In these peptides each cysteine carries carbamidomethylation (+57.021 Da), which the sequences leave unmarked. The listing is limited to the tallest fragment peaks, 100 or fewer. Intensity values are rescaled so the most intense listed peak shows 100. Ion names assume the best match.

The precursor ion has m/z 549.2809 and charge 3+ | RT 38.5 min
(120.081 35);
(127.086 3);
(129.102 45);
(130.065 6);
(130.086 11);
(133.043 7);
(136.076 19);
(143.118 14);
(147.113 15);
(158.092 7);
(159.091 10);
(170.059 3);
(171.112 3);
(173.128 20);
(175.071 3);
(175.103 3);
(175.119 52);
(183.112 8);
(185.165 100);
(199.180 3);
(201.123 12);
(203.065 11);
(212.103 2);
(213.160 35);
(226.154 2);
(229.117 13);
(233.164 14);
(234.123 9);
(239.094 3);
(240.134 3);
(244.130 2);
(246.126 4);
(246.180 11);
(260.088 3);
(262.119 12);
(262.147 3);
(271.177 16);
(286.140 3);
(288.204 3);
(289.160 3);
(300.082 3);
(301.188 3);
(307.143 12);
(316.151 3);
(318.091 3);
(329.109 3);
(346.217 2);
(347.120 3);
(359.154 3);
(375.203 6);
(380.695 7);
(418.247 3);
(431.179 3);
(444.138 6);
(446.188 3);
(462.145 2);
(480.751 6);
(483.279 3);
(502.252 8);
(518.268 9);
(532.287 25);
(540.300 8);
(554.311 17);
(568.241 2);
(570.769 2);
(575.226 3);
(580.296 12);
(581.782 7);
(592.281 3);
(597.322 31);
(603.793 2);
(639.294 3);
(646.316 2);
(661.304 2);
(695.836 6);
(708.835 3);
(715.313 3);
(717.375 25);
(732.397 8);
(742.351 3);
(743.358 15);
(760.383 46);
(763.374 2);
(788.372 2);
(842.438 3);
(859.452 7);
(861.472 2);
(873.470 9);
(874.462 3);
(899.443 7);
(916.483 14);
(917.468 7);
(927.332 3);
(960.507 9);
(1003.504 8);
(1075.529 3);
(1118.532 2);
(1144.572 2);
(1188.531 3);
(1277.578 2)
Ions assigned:
175.119 → y(1) +R
346.217 → y(2) +K[Carbamyl]
483.279 → y(3) +H
540.300 → y(4) +G
597.322 → y(5) +G
760.383 → y(6) +Y
380.695 → y(6)^2
859.452 → y(7) +V
916.483 → y(8) +G
1003.504 → y(9) +S
502.252 → y(9)^2
1118.532 → y(10) +D
213.160 → b(2) +IV
158.092 → y(1)-17
580.296 → y(5)-17
743.358 → y(6)-17
899.443 → y(8)-17
1188.531 → y(11)-17
708.835 → y(13)-17^2
185.165 → a(2)
175.071 → internal DS-28
201.123 → internal LD-28
203.065 → internal DS
229.117 → internal LD
244.130 → internal SGV
260.088 → internal DSG
300.082 → internal DSD-18
316.151 → internal LDS
318.091 → internal DSD
347.120 → internal SDSG
359.154 → internal DSGV
431.179 → internal LDSD
136.076 → imm(Y)
Best candidate: IVLDSDSGVYGGHK[Carbamyl]R, 90%
Mods: carbamylation on K14
Theoretical neutral mass: 1644.8220 Da
Backbone bonds with an ion: 11 of 14
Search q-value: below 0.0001

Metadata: Species of origin: Dreissena polymorpha. Digest: trypsin. Spectra were acquired on Q Exactive HF.